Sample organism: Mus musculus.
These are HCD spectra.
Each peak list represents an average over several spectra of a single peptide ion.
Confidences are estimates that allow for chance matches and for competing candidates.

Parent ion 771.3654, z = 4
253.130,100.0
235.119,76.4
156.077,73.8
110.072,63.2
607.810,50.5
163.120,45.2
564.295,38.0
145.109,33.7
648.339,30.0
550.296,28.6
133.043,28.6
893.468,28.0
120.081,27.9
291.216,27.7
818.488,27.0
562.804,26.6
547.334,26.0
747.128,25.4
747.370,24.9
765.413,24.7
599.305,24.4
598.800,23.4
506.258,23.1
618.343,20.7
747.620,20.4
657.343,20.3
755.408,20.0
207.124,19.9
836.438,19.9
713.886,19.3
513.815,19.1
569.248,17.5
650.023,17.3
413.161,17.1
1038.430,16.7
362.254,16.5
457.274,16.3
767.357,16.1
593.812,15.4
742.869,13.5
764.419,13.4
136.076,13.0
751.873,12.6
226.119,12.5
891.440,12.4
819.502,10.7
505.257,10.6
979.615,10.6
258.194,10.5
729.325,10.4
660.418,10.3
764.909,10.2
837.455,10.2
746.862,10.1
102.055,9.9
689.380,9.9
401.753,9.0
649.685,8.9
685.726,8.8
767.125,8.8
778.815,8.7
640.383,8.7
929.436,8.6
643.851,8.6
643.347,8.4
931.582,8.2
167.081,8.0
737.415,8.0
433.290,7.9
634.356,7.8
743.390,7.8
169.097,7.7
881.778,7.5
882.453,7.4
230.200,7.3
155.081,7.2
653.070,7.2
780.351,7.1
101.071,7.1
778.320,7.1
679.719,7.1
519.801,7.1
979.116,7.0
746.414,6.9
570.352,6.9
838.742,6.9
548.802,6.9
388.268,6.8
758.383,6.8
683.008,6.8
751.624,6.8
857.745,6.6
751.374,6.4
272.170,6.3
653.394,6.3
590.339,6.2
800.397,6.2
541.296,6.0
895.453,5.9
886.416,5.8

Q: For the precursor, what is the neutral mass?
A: Neutral mass = 4 × (m/z − 1.00728) = 3081.432 Da.

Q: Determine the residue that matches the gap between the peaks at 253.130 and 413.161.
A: The step is 160.031; cysteine (C) with carbamidomethylation has residue mass 160.031 and matches it.

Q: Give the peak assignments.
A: y1 +H = 156.077, y2 +P = 253.130, y3 +C(+57.02) = 413.161, y5 +GV = 569.248, y9 = 1038.430, y13 2+ = 778.320, b1 +(+144.10)-L = 258.194, b3 +SC(+57.02) = 505.257, b4 +L = 618.343, b5 +F = 765.413, b6 +A = 836.438, b7 +G = 893.468, b9 2+ +PH = 564.295, b10 2+ +S = 607.810, b11 2+ +V = 657.343, b12 2+ +L = 713.886, b20 3+ = 800.397, b21 3+ +D = 838.742, b22 3+ +G = 857.745, y2-H2O = 235.119, b10-H2O 2+ = 598.800, b11-H2O 2+ = 648.339, b13-H2O 2+ = 755.408, a1 = 230.200, a4 = 590.339, a5 = 737.415, internal GP = 155.081, internal PQ = 226.119, immonium Q = 101.071, immonium E = 102.055, immonium H = 110.072, immonium F = 120.081, immonium C(cam) = 133.043, tag ion = 145.109, b10-H2O 2+ 13C = 599.305, y13 2+ 13C = 778.815, b6 13C = 837.455

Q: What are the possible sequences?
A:
* (+144.10)-LSC(+57.02)LFAGPHSVLTPPRS(+79.97)PQEDGVC(+57.02)PH | 95%

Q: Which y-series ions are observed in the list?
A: y1, y2, y3, y5, y9 and y13.

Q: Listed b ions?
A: b1, b3, b4, b5, b6, b7, b9, b10, b11, b12, b20, b21 and b22.